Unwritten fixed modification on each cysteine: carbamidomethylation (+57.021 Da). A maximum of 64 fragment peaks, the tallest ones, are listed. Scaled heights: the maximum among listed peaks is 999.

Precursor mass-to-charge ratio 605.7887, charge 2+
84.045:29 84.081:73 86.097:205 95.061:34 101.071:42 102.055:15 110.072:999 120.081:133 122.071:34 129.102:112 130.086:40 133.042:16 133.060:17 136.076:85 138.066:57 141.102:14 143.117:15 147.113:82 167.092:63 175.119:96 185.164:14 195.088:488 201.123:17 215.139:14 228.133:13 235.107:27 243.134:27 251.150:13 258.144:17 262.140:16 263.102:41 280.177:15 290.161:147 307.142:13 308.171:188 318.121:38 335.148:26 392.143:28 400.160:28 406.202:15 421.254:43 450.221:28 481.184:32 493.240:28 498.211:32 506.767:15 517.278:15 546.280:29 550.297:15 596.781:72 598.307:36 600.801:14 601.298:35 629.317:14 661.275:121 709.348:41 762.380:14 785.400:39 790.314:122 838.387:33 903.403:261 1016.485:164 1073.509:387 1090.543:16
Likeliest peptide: HGILEYYCR
P(correct): 0.99
Formula: C54H79N15O15S
Precursor error: +2.3 ppm
Explained intensity: 75%
Backbone bonds with an ion: 8 of 8
From protein: Probable ATP-dependent RNA helicase DDX41 (DDX41, Q9UJV9)
Interpreted peaks:
imm E-H2O 84.045
imm L/I 86.097
imm E 102.055
imm H 110.072
imm C(cam) 133.042
imm Y 136.076
a2 167.092
y1 175.119
b2 195.088
internal-LE-CO 215.139
internal-LE 243.134
a3 280.177
b3-H2O 290.161
b3 308.171
y2-NH3 318.121
y2 335.148
b4 421.254
y3-NH3 481.184
y3 498.211
b5 550.297
p-H2O(2+) 596.781
y4 661.275
y5 790.314
y6 903.403
y7 1016.485
y8 1073.509

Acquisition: The material is from Homo sapiens. Cells lysed in 8 M urea, 50 mM NH4HCO3 and 5 mM IAA; sequential Lys-C/trypsin in-solution digestion; C18 Sep-Pak cleanup; 24 fractions; LC-MS/MS on Q Exactive; Mascot search against Swiss-Prot. The sample: run type: fraction series; strain: Hep3B; material: cells; health: hepatocellular carcinoma; method: Q Exactive, data-dependent LC-MS/MS; fraction: fraction 6. Frag. method: HCD.